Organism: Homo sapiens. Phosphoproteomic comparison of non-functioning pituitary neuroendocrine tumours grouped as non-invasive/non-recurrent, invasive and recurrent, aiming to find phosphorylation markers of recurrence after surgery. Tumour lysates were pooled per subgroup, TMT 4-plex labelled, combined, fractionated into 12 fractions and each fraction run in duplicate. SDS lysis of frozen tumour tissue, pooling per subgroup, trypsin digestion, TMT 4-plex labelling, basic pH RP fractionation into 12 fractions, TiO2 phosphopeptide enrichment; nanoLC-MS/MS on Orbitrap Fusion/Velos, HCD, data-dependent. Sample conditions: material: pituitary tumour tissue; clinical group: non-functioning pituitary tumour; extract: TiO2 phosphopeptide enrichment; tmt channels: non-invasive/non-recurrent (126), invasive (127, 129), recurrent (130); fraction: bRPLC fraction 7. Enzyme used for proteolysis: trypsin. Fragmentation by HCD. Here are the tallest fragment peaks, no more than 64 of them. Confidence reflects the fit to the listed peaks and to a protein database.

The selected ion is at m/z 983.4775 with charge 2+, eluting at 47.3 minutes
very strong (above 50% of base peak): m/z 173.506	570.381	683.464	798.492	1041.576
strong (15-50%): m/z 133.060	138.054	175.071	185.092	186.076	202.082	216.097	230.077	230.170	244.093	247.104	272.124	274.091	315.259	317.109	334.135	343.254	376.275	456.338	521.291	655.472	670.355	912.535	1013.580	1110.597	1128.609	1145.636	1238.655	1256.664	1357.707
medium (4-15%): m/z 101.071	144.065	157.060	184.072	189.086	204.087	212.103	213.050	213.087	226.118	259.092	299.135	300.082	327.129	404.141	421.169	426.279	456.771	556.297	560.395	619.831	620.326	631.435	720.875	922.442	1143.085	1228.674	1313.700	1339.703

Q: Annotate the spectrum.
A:
  133.060 y1 +N
  247.104 y2 +N
  334.135 y3 +S
  421.169 y4 +S
  343.254 b1 +(+229.16)-I
  456.338 b2 +I
  570.381 b3 +N
  683.464 b4 +L
  798.492 b5 +D
  912.535 b6 +N
  1041.576 b7 +E
  1128.609 b8 +S
  1256.664 b9 +Q
  1357.707 b10 +T
  230.077 y2-NH3
  317.109 y3-NH3
  404.141 y4-NH3
  1110.597 b8-H2O
  1238.655 b9-H2O
  1339.703 b10-H2O
  315.259 a1
  655.472 a4
  1013.580 a7
  1228.674 a9
  157.060 internal SS-H2O
  175.071 internal SS
  184.072 internal SN-H2O
  189.086 internal TS
  202.082 internal SN
  216.097 internal SQ
  244.093 internal NE
  101.071 immonium Q
  230.170 whole tag

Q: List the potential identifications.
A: (+229.16)-IINLDNESQTTSSSNN
Probability: 99%

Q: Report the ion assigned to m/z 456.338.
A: m/z 456.338 is due to b2, that is, the first 2 residues (II), charge 1+.

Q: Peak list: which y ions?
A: y1, y2, y3 and y4.

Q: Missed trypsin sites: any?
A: None.

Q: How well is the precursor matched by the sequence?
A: Compared with the calculated m/z (983.4818), the error amounts to -4.3 ppm.